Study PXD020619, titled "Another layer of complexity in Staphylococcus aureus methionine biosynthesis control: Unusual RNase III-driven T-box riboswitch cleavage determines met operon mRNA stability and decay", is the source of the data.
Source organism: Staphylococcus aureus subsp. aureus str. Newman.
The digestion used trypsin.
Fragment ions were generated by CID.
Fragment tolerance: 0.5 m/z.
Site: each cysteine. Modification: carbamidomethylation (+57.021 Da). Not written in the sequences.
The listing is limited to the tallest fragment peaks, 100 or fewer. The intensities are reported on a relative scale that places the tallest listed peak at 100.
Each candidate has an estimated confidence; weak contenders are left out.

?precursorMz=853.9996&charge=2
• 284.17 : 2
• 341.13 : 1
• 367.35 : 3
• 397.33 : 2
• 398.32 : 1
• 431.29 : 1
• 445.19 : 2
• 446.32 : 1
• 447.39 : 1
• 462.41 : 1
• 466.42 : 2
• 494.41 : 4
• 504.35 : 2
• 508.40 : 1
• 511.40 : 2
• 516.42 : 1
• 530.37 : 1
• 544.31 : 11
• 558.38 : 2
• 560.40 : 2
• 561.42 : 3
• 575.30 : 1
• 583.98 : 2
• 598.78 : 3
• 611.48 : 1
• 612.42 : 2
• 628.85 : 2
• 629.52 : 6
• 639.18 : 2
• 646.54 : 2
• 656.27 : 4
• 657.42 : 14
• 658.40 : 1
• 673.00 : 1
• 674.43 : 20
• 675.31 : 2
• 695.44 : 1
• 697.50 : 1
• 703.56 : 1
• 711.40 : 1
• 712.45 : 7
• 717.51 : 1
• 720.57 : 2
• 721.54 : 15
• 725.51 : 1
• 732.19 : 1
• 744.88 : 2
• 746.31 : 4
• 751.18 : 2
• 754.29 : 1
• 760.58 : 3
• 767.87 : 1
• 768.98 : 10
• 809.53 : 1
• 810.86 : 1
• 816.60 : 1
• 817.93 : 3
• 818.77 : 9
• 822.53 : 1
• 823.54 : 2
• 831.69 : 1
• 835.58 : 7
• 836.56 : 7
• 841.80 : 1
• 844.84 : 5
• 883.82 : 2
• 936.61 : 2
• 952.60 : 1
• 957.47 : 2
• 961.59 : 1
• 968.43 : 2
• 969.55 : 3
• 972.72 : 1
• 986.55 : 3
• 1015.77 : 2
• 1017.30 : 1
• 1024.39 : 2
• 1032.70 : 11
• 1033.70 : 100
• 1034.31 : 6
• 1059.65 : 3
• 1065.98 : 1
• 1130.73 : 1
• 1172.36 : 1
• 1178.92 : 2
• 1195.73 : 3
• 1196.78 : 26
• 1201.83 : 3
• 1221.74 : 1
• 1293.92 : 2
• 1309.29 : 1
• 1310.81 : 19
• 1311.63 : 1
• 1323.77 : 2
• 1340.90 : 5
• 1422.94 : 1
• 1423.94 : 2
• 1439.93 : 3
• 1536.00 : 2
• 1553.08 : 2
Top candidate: AVLLNYPTNPTGVVLK[+8.0142] (confidence 0.99)
Chemical formula: C73[13C]6H131N17[15N]2O22
Error: -0.7 ppm
Intensity explained: 64%
Backbone bonds with an ion: 13 of 15
Organism: Staphylococcus aureus
Observed mass: 1705.985 Da
Order not shown by the fragments: P10-G12
Peak labels: 284.17 [b3] | 367.35 [y3] | 466.42 [y4] | 494.41 [b5-NH3] | 511.40 [b5] | 646.54 [a6] | 657.42 [b6-NH3] | 658.40 [b6-NH3 M+1] | 674.43 [b6] | 675.31 [b6 M+1] | 712.45 [y13^2] | 721.54 [y7] | 768.98 [y14^2] | 818.77 [y15^2] | 835.58 [y8] | 936.61 [y9] | 969.55 [b9-NH3] | 986.55 [b9] | 1015.77 [y10-H2O] | 1033.70 [y10] | 1196.78 [y11] | 1310.81 [y12] | 1311.63 [y12 M+1] | 1323.77 [b13-NH3] | 1340.90 [b13] | 1423.94 [y13] | 1439.93 [b14] | 1536.00 [b15-NH3] | 1553.08 [b15]